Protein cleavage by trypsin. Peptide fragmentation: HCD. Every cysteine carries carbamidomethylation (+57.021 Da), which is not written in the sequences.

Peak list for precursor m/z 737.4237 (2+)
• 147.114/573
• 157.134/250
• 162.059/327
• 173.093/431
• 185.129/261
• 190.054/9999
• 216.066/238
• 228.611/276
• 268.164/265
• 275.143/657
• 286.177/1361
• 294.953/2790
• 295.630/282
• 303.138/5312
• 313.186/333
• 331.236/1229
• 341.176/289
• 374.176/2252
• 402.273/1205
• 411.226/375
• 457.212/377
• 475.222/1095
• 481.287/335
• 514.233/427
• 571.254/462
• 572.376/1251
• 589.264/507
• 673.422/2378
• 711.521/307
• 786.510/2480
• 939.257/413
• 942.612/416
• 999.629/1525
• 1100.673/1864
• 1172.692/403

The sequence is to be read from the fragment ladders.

Taking the precursor at m/z 737.4237 with its charge of 2+, we get a neutral mass of 1472.833 Da.

y ladder, read from the C-terminal end, beginning with water plus a proton (19.018):
y1 147.114: +128.096 = K
y3 331.236: +184.122 = a gap that may be A + L/I (this step gives no order)
y4 402.273: +71.037 = A
y6 572.376: +170.103 = a gap that may be A + V, or G + L/I (this step gives no order)
y7 673.422: +101.046 = T
y8 786.510: +113.088 = L/I
y 942.612: +156.102 = a gap that may be R, or G + V (this step gives no order)
y 999.629: +57.017 = G
y 1100.673: +101.044 = T
MH+ minus the last y ion: 373.17 = residues not identified by this step

b series, reading in from the N-terminus, initial value a proton (1.007):
b1 190.054: +189.047 = M(+15.99) with the terminal +42.01
b2 303.138: +113.084 = L/I
b3 374.176: +71.038 = A
b4 475.222: +101.046 = T
b 589.264: +114.042 = tentatively N, or G + G

The complement of y 942.612 lies 57.03 from b 589.264: G
The complement of y 786.510 lies 99.07 from b 589.264: V

What the steps support is [+42.0106]-M[+15.9949]LATGGVLT(170.103 Da)A(184.122 Da)K; they leave the rest open. Read L as L or I.

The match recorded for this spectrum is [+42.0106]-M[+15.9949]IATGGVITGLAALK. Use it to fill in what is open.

170.103 Da is GL, whose residues add up to 170.106.
184.122 Da is AL, whose residues add up to 184.121.
Its calculated mass is 1472.827 Da, and the precursor gives 1472.833.

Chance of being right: 99%
Fragment matches:
y1: 147.11
internal-IA-CO: 157.13
a1: 162.06
internal-AT: 173.09
internal-IA: 185.13
b1: 190.05
a2: 275.14
internal-IAT: 286.18
b2: 303.14
internal-GLAA: 313.19
y3: 331.24
b3: 374.18
y4: 402.27
b4-CH4SO: 411.23
b4-H2O: 457.21
b4: 475.22
b5-H2O: 514.23
b6-H2O: 571.25
y6: 572.38
b6: 589.26
y7: 673.42
y8: 786.51
y10: 942.61
y11: 999.63
y12: 1100.67